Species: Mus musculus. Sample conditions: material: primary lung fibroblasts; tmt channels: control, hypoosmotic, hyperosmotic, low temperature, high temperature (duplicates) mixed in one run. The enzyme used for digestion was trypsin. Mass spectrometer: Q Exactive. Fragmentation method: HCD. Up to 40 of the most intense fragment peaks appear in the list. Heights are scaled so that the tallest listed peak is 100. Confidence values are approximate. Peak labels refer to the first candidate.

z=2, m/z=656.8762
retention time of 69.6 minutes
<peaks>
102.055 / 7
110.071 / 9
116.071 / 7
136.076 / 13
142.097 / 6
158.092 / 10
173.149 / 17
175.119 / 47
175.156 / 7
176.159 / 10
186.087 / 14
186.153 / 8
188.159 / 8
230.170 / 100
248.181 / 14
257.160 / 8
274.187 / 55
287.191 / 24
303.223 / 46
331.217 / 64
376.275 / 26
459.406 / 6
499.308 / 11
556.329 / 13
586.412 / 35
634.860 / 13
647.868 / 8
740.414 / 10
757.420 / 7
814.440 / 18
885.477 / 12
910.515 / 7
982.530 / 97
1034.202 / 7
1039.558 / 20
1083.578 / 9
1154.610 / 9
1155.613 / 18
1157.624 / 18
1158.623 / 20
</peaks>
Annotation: [(102.055, "immonium E"), (158.092, "y1-NH3"), (175.119, "y1"), (230.170, "cleaved tag"), (257.160, "y2-NH3"), (274.187, "y2"), (303.223, "a1"), (331.217, "b1"), (499.308, "b3"), (556.329, "b4"), (647.868, "prec-H2O(2+)"), (740.414, "b6"), (757.420, "y7"), (814.440, "y8"), (885.477, "y9"), (910.515, "b8"), (982.530, "y10"), (1039.558, "b9")]
Peptide call: (tmt)-TPAGPSLGEVR [secure]
PTMs: a TMT 6/10/11-plex tag on the N-terminus; Elemental formula: C54[13C]4H98N15[15N]O18; Monoisotopic mass: 1311.7350 Da; Precursor mass error: +2.2 ppm; Bond coverage: 8 of 10; Source protein: Programmed cell death protein 7 (Pdcd7, Q9WTY1); Stretches of unproven order: P5-S6, L7-G8